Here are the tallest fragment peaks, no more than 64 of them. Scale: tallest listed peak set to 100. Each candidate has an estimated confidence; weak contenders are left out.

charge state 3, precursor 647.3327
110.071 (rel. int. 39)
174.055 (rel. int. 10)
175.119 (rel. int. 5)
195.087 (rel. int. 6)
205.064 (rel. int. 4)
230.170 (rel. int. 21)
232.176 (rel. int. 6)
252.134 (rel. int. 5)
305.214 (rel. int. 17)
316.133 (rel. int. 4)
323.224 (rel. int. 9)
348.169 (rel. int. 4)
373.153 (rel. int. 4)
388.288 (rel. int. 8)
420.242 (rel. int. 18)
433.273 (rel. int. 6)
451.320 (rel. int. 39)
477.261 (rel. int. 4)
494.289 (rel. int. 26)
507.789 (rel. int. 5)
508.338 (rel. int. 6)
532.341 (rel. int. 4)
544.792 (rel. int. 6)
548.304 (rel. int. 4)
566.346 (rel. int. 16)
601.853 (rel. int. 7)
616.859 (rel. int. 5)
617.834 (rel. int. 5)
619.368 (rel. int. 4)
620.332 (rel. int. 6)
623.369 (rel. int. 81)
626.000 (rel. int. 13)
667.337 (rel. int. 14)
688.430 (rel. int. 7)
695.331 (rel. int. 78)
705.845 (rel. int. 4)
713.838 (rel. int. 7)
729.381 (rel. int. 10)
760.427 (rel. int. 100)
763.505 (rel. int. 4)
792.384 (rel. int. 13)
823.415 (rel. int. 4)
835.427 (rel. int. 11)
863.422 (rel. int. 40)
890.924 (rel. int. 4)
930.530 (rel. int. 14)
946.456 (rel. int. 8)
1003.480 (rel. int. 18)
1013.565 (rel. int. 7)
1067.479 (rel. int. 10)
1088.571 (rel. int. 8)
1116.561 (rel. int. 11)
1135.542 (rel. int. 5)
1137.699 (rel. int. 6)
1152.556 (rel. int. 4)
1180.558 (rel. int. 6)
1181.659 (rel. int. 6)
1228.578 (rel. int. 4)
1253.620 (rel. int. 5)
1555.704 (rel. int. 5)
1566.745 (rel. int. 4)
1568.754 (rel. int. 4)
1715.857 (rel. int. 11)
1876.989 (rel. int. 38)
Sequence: (+304.21)-DGW(+31.99)PAM(+15.99)GIHGDK(+304.21) (0.90)
Modified residues: a TMTpro tag on the N-terminus, dioxidation on W3, oxidation on M6 and a TMTpro tag on K12
Elemental formula: C72[13C]14H132N18[15N]4O26S
Mass error: +0.4 ppm
Share of listed intensity explained: 68%
Bond coverage: 11 of 11
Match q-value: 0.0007
Source protein: Probable ATP-dependent RNA helicase DDX5 (Ddx5, Q61656)
Precursor neutral mass: 1938.976 Da
Stretches of unproven order: none
Annotated peaks:
110.071 (rel. int. 39) [imm(H)]
174.055 (rel. int. 10) [?]
175.119 (rel. int. 5) [?]
195.087 (rel. int. 6) [int HG]
205.064 (rel. int. 4) [int M(+15.99)G]
230.170 (rel. int. 21) [?]
232.176 (rel. int. 6) [?]
252.134 (rel. int. 5) [?]
305.214 (rel. int. 17) [tag ion]
316.133 (rel. int. 4) [int PAM(+15.99)]
323.224 (rel. int. 9) [?]
348.169 (rel. int. 4) [?]
373.153 (rel. int. 4) [int GW(+31.99)P]
388.288 (rel. int. 8) [?]
420.242 (rel. int. 18) [b1+]
433.273 (rel. int. 6) [?]
451.320 (rel. int. 39) [y1+]
477.261 (rel. int. 4) [b2+]
494.289 (rel. int. 26) [?]
507.789 (rel. int. 5) [?]
508.338 (rel. int. 6) [?]
532.341 (rel. int. 4) [?]
544.792 (rel. int. 6) [?]
548.304 (rel. int. 4) [?]
566.346 (rel. int. 16) [y2+]
601.853 (rel. int. 7) [?]
616.859 (rel. int. 5) [?]
617.834 (rel. int. 5) [?]
619.368 (rel. int. 4) [?]
620.332 (rel. int. 6) [?]
623.369 (rel. int. 81) [y3+]
626.000 (rel. int. 13) [p-CH4SO+++]
667.337 (rel. int. 14) [a3+]
688.430 (rel. int. 7) [?]
695.331 (rel. int. 78) [b3+]
705.845 (rel. int. 4) [?]
713.838 (rel. int. 7) [?]
729.381 (rel. int. 10) [?]
760.427 (rel. int. 100) [y4+]
763.505 (rel. int. 4) [?]
792.384 (rel. int. 13) [b4+]
823.415 (rel. int. 4) [?]
835.427 (rel. int. 11) [a5+]
863.422 (rel. int. 40) [b5+]
890.924 (rel. int. 4) [?]
930.530 (rel. int. 14) [y6+]
946.456 (rel. int. 8) [b6-CH4SO+]
1003.480 (rel. int. 18) [b7-CH4SO+]
1013.565 (rel. int. 7) [y7-CH4SO+]
1067.479 (rel. int. 10) [b7+]
1088.571 (rel. int. 8) [?]
1116.561 (rel. int. 11) [b8-CH4SO+]
1135.542 (rel. int. 5) [?]
1137.699 (rel. int. 6) [?]
1152.556 (rel. int. 4) [?]
1180.558 (rel. int. 6) [b8+]
1181.659 (rel. int. 6) [y9-CH4SO+]
1228.578 (rel. int. 4) [?]
1253.620 (rel. int. 5) [b9-CH4SO+]
1555.704 (rel. int. 5) [?]
1566.745 (rel. int. 4) [?]
1568.754 (rel. int. 4) [?]
1715.857 (rel. int. 11) [?]
1876.989 (rel. int. 38) [?]

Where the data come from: The sample material stems from Mus musculus. Sample details: strain: C57BL/6J; genotype: wild type; mixed in run: ages 6, 15, 24 and 30 months. The protein sample was treated with trypsin for digestion. The instrument was Orbitrap Fusion Lumos.